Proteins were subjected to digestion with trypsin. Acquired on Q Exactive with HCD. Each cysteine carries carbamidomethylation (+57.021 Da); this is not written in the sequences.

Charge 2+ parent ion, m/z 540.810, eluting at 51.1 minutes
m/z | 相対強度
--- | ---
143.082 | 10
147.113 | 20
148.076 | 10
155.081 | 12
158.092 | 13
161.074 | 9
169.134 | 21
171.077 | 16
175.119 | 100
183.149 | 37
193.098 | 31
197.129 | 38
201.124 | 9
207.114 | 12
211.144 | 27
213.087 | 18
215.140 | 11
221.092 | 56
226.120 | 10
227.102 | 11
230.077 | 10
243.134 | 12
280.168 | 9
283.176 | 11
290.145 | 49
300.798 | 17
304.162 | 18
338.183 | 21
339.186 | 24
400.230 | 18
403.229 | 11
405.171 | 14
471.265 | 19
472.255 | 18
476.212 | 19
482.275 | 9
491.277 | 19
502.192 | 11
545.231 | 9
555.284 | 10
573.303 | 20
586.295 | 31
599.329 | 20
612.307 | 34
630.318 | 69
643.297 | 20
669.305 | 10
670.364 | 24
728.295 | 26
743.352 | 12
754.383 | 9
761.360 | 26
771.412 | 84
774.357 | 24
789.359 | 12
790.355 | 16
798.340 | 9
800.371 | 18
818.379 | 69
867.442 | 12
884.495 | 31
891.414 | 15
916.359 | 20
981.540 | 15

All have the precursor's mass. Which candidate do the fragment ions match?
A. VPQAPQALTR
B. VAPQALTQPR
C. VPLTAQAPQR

C, i.e. VPLTAQAPQR. Matches (b and y ions) = 5 for A, 4 for B and 10 for C.

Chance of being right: 99%
Fragment ions:
158.092 → y1-NH3
169.134 → a2
175.119 → y1
197.129 → b2
400.230 → y3
471.265 → y4
482.275 → y9-H2O²⁺
491.277 → y9²⁺
599.329 → y5
670.364 → y6
754.383 → y7-NH3
771.412 → y7
884.495 → y8
981.540 → y9